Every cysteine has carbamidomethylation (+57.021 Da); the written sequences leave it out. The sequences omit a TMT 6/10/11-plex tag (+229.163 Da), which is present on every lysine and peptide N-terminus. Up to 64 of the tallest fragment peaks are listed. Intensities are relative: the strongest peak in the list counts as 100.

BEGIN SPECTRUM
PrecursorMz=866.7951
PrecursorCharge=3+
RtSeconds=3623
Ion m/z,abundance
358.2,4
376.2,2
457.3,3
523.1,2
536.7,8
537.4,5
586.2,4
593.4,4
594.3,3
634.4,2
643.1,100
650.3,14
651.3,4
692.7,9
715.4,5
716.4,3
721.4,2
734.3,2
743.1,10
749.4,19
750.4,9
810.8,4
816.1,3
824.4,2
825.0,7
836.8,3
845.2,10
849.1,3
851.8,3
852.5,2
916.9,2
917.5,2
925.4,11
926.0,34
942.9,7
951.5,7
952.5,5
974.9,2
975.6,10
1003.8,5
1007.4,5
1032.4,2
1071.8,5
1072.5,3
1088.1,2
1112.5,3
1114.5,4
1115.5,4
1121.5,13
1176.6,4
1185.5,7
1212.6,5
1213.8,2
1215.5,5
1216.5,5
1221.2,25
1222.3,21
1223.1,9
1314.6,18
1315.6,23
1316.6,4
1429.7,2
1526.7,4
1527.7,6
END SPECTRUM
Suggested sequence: QVEEKPDVTYSDVGGCK
Match probability: 99%
Modified residues: only the fixed ones
Elemental formula: C104[13C]12H187N24[15N]3O37S
Calculated mass: 2597.3616 Da
Precursor mass error: +0.7 ppm
Matched intensity: 50%
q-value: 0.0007
Protein: 26S proteasome regulatory subunit 7 (PSMC2, P35998)
Protein positions: 165-181
Neutral mass: 2597.363 Da
Interpreted peaks:
  643.1 b7^2+
  749.4 y5
  1314.6 y10
  650.3 y4
  1121.5 y16^2+
  925.4 b12^2+
  743.1 b9^2+
  750.4 y5 iso1
  692.7 b8^2+
  536.7 b5^2+
  951.5 y7
  1215.5 y9
  952.5 y7 iso1
  651.3 y4 iso1
  1114.5 y8
  593.4 y3
  586.2 b3
  1526.7 y12
  1072.5 b5
  457.3 b2
  1429.7 y11
  824.4 b10^2+
  376.2 y1

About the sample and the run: The sample material stems from Homo sapiens. Digest: trypsin. How were the spectra acquired? On Orbitrap Fusion Lumos, using CID. Expect fragment mass errors of up to 0.5 m/z.